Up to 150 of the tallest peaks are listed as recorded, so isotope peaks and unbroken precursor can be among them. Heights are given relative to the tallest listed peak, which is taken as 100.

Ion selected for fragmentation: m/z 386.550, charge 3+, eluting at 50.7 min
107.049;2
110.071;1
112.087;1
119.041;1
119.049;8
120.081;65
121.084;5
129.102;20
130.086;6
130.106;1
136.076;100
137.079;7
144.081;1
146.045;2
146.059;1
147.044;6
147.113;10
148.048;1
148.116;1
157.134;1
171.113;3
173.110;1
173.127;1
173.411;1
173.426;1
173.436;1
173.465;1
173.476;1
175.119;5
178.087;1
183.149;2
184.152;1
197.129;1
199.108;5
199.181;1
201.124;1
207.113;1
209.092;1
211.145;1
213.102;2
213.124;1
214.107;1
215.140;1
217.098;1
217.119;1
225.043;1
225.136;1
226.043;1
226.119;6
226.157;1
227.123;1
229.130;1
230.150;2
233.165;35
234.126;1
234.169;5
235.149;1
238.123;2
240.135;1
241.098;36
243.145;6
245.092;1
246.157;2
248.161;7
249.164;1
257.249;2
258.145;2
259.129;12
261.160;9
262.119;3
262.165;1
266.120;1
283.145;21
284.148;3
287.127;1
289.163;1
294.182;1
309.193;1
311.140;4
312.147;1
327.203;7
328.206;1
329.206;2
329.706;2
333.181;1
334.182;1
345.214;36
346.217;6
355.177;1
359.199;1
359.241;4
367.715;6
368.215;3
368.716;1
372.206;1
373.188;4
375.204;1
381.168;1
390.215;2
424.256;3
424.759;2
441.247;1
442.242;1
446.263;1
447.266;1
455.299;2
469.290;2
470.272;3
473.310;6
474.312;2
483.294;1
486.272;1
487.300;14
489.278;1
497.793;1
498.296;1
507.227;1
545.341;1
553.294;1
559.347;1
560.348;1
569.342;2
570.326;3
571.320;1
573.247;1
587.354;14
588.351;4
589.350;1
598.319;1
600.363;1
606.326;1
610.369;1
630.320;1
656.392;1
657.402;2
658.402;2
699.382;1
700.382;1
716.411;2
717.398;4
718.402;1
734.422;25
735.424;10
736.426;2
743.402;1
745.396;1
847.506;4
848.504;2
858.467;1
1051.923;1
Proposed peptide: YFLFNKPTK
Chance of being right: 99%
Mods: none
Monoisotopic mass: 1156.6281 Da
Explained intensity: 73%
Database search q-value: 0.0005
From protein: N-acetyllactosaminide alpha-1,3-galactosyltransferase (Ggta1, P23336)
Residues: 349-357
Stretches of unproven order: none
Fragment annotation: 147.113 [y1 +K] | 248.161 [y2 +T] | 345.214 [y3 +P] | 173.110 [y3²⁺] | 473.310 [y4 +K] | 587.354 [y5 +N] | 294.182 [y5²⁺] | 734.422 [y6 +F] | 367.715 [y6²⁺] | 847.506 [y7 +L] | 424.256 [y7²⁺] | 497.793 [y8²⁺ +F] | 311.140 [b2 +YF] | 129.102 [y1-H2O] | 130.086 [y1-NH3] | 230.150 [y2-H2O] | 327.203 [y3-H2O] | 455.299 [y4-H2O] | 569.342 [y5-H2O] | 570.326 [y5-NH3] | 716.411 [y6-H2O] | 717.398 [y6-NH3] | 359.199 [y6-NH3²⁺] | 489.278 [y8-NH3²⁺] | 283.145 [a2] | 171.113 [int PT-CO] | 199.108 [int PT] | 226.157 [int KP] | 233.165 [int FL-CO] | 234.126 [int FN-CO] | 243.145 [int NK] | 261.160 [int FL] | 262.119 [int FN] | 375.204 [int LFN] | 390.215 [int FNK] | 441.247 [int NKPT] | 120.081 [imm. F] | 136.076 [imm. Y] | 121.084 [imm. F M+1] | 130.106 [y1-H2O M+1] | 137.079 [imm. Y M+1] | 148.116 [y1 M+1] | 234.169 [int FL-CO M+1] | 249.164 [y2 M+1] | 262.165 [int FL M+1] | 284.148 [a2 M+1] | 312.147 [b2 M+1] | 328.206 [y3-H2O M+1] | 346.217 [y3 M+1] | 368.215 [y6²⁺ M+1] | 368.716 [y6²⁺ M+2] | 424.759 [y7²⁺ M+1] | 474.312 [y4 M+1] | 498.296 [y8²⁺ M+1] | 571.320 [y5-NH3 M+1] | 588.351 [y5 M+1] | 589.350 [y5 M+2] | 718.402 [y6-NH3 M+1] | 735.424 [y6 M+1] | 736.426 [y6 M+2] | 848.504 [y7 M+1]
Likely also present: LPLLGEK (2+, m/z 385.24): 211.145 [b2] | 333.181 [y3] | 446.263 [y4] | 559.347 [y5] | 656.392 [y6]

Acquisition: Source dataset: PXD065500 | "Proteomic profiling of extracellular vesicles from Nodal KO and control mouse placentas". This one is from Mus musculus. Sample details: material: placental extracellular vesicles; time: embryonic day 10.5; extract: size exclusion chromatography EVs, gel band. For digestion, trypsin was used. MS/MS acquired on Orbitrap Fusion.